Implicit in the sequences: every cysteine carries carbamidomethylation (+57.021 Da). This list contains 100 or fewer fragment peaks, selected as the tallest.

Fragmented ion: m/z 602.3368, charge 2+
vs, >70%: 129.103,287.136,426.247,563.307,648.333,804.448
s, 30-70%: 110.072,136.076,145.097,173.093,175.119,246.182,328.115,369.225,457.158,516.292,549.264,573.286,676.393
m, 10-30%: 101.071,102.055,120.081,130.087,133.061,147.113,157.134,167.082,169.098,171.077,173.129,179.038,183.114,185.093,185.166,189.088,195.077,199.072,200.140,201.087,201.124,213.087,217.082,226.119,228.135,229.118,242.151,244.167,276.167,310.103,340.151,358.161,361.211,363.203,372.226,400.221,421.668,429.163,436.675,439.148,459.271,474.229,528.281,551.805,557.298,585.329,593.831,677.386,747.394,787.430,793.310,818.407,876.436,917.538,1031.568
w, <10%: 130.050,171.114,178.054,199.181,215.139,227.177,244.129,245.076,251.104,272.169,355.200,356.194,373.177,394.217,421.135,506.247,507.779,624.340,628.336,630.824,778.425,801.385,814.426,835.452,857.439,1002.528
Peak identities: {"175.119": "y1 +R", "272.169": "y2 +P", "369.225": "y3 +P", "426.247": "y4 +G", "563.307": "y5 +H", "676.393": "y6 +L", "804.448": "y7 +Q", "917.538": "y8 +I", "459.271": "y8 2+", "1031.568": "y9 +N", "516.292": "y9 2+", "551.805": "y10 2+ +A", "173.093": "b2 +TA", "287.136": "b3 +N", "400.221": "b4 +I", "528.281": "b5 +Q", "778.425": "b7 +LH", "835.452": "b8 +G", "787.430": "y7-NH3", "394.217": "y7-NH3 2+", "507.779": "y9-NH3 2+", "624.340": "b6-NH3", "818.407": "b8-NH3", "145.097": "a2", "372.226": "a4", "593.831": "p-NH3 2+", "356.194": "internal NIQ", "101.071": "imm(Q)", "110.072": "imm(H)"}
Candidates, best first:
1. TANIQLHGPPR [0.99]
Elemental formula: C52H86N18O15 | Precursor error: +5.8 ppm | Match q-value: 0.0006 | Protein: Basigin (BSG, P35613) | Residues: 212-222 | Observed mass: 1202.659 Da | Peptide ends: one end was not made by the enzyme | Order taken from the database: none

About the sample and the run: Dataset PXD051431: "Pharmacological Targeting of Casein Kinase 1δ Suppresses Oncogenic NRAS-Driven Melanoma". Origin (species): Homo sapiens. Sample details: strain: SK-MEL-103; material: cells; treatment: bait: empty vector (FLAG-S); extract: tandem affinity purification (anti-FLAG then S-protein). The peptides result from digestion with trypsin. The peptide ions were fragmented by HCD; the mass spectrometer was Q Exactive.